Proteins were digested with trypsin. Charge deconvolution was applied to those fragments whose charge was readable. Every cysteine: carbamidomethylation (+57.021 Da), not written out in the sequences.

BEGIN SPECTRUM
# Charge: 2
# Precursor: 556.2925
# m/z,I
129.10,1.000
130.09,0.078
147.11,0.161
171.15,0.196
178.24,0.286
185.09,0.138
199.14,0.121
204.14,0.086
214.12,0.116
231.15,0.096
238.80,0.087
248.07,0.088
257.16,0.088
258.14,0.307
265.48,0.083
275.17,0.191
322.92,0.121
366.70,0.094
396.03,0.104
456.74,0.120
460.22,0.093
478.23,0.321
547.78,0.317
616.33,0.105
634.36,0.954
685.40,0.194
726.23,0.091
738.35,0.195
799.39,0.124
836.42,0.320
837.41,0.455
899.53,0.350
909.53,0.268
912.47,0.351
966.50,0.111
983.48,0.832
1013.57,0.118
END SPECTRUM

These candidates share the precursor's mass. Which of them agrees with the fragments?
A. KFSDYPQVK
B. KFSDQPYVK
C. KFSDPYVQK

C - KFSDPYVQK. Tally of matched b and y ions: 6 for A, 5 for B and 8 for C.

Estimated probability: 99%
Fragment ions: 129.10: y(1)-H2O, 130.09: y(1)-NH3, 147.11: y(1), 257.16: y(2)-H2O, 258.14: y(2)-NH3, 275.17: y(2), 460.22: b(4)-H2O, 478.23: b(4), 547.78: prec-NH3++, 634.36: y(5), 738.35: b(6), 836.42: y(7), 837.41: b(7), 983.48: y(8)